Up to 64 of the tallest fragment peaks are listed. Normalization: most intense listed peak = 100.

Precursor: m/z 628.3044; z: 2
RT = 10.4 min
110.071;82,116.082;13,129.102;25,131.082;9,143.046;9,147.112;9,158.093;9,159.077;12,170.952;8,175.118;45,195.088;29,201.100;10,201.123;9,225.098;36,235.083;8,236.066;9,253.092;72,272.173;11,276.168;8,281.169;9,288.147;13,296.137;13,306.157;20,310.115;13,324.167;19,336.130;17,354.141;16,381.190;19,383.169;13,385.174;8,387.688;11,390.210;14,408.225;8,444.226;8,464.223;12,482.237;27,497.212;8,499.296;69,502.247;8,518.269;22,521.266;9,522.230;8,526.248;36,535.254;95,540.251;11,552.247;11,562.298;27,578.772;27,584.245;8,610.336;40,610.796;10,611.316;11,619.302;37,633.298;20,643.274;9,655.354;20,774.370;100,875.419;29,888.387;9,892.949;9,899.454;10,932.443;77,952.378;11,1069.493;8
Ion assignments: 110.071 (imm(H)); 131.082 (int. GT-CO); 158.093 (y1-NH3); 159.077 (int. GT); 175.118 (y1); 195.088 (int. HG); 225.098 (int. SH); 296.137 (int. HGT); 306.157 (b3-H2O); 324.167 (b3); 381.190 (b4); 383.169 (int. SHGT); 387.688 (y8++); 464.223 (b5-H2O); 482.237 (b5); 526.248 (y11-H2O++); 535.254 (y11++); 562.298 (y6); 578.772 (y12++); 619.302 (p-H2O++); 774.370 (y8); 875.419 (y9); 932.443 (y10); 1069.493 (y11)
Likeliest peptide: VSHGTPDSASAAR, probability 99%
Modifications: none
Error: -0.8 ppm
Explained intensity: 57%
Cleavages seen: 7 of 12
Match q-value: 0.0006
Measured neutral mass: 1254.594 Da

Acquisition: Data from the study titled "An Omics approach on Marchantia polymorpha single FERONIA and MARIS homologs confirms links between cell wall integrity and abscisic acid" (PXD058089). The analysed material came from Marchantia polymorpha. Recorded for this sample: run type: fraction series; material: thallus with rhizoids; pooled conditions: Tak-1, Tak-2, Mpfer-1, Mpmri-1; extract: strong cation exchange fractionation; fraction: SCX fraction 7. enzyme=trypsin. The instrument was Q Exactive Plus, and the fragmentation method was HCD.